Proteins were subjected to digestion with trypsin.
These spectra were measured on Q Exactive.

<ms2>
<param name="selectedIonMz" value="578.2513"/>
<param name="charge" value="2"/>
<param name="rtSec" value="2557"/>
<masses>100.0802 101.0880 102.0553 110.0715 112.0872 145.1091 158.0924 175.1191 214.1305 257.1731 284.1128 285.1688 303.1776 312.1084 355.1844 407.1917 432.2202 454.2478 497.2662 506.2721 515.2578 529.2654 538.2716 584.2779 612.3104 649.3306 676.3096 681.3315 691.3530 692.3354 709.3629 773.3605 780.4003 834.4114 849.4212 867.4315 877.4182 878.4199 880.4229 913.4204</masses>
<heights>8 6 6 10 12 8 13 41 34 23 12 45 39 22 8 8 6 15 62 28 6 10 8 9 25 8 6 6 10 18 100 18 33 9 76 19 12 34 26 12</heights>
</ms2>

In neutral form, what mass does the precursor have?
1154.488 Da, calculated as (m/z − 1.00728) × 2.

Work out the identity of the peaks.
709.3629: y7-CH4SO, 285.1688: b2-H3PO4, 175.1191: y1, 303.1776: y3, 780.4003: y8-CH4SO, 612.3104: y6-CH4SO, 312.1084: b1, 773.3605: y7, 158.0924: y1-NH3, 112.0872: immonium R-NH3, 284.1128: a1, 529.2654: precursor-H3PO4++, 145.1091: whole tag, 676.3096: y6, 432.2202: y4, 102.0553: immonium E, 515.2578: y5-CH4SO

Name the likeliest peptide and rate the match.
1. (itraq4)-S(ph)APPM(ox)EGAR: near certain, 99%

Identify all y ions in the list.
y1, y3, y4, y6 and y7.

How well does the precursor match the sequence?
m/z calculated: 578.2529. Resulting error: -2.8 ppm.

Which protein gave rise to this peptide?
Prostate tumor-overexpressed gene 1 protein homolog (Ptov1, Q91VU8), residues 53 to 61.